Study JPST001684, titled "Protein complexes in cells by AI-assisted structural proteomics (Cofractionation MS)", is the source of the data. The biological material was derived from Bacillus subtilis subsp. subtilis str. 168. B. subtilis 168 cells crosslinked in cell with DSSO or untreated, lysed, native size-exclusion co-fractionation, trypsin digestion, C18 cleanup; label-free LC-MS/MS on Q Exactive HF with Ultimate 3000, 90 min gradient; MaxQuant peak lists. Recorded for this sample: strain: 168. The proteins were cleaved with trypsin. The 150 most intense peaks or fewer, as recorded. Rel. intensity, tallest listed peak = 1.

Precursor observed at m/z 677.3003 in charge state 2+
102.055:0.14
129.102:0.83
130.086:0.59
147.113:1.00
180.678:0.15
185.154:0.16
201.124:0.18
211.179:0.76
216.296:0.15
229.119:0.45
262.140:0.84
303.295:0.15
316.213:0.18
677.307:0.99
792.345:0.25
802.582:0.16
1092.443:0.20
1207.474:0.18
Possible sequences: {"LDEYRDGNEDK": "90%"}
Elemental formula: C55H84N16O24
Precursor mass error: +1.2 ppm
Bond coverage: 4 of 10
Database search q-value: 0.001
Species: Bacillus subtilis
Precursor neutral mass: 1352.586 Da
Order not fixed by the main ion series: L1-D2, E3-D6, G7-E9
Fragment annotation: 147.11 y1, 262.14 y2, 229.12 b2, 792.35 b6, 1092.44 b9, 1207.47 b10, 129.10 y1-H2O, 130.09 y1-NH3, 201.12 a2, 102.06 imm(E)